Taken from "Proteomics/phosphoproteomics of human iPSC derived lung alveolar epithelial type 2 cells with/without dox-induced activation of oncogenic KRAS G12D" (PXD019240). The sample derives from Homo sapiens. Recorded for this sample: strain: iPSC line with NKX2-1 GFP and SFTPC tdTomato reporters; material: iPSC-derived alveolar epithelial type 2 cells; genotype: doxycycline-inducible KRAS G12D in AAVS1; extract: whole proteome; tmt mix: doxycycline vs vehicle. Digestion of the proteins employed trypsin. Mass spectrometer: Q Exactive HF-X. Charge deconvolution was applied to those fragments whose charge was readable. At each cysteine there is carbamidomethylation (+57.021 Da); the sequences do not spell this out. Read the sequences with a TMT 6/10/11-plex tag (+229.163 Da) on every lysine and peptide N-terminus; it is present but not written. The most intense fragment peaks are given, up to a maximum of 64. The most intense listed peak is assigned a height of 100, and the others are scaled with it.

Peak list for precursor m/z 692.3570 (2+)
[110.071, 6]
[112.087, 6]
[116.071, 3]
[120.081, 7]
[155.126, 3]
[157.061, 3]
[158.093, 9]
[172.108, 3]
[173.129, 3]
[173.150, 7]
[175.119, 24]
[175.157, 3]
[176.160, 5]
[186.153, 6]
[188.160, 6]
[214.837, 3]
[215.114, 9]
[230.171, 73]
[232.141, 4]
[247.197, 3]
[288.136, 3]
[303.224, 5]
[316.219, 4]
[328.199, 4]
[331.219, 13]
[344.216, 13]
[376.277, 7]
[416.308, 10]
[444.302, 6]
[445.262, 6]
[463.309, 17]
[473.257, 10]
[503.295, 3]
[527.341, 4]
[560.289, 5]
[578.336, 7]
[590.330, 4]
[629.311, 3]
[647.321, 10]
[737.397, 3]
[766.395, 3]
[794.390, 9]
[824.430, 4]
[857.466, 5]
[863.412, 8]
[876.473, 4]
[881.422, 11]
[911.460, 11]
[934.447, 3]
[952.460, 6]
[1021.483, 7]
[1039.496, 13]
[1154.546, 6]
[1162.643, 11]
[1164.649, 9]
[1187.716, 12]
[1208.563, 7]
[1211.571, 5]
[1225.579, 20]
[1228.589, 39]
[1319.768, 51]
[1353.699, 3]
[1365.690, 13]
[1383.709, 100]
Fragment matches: imm R-NH3 = 112.09 | imm F = 120.08 | y_1-NH3 = 158.09 | y_1 = 175.12 | y_2-NH3 = 215.11 | cleaved tag = 230.17 | y_2 = 232.14 | a_1 = 316.22 | y_3-NH3 = 328.20 | b_1 = 344.22 | a_2 = 445.26 | b_2 = 473.26 | y_5 = 503.30 | b_3 = 560.29 | y_6 = 590.33 | b_4-H2O = 629.31 | b_4 = 647.32 | y_7 = 737.40 | a_5 = 766.40 | b_5 = 794.39 | y_8 = 824.43 | b_6-H2O = 863.41 | b_6 = 881.42 | y_9 = 911.46 | b_7-H2O = 934.45 | b_7 = 952.46 | b_8-H2O = 1021.48 | b_8 = 1039.50 | parent = 1383.71
Possible sequences:
1) NESSFSASLGR, firm
Mods: only the fixed ones | Molecular formula: C55[13C]4H95N16[15N]O21 | Monoisotopic mass: 1382.6993 Da | Mass error: +0.1 ppm | Cleavages seen: 10 of 10 | Protein match: Protein PRRC2B (PRRC2B, Q5JSZ5) | Protein's organism: Homo sapiens | Precursor neutral mass: 1382.699 Da | Order not fixed by the main ion series: none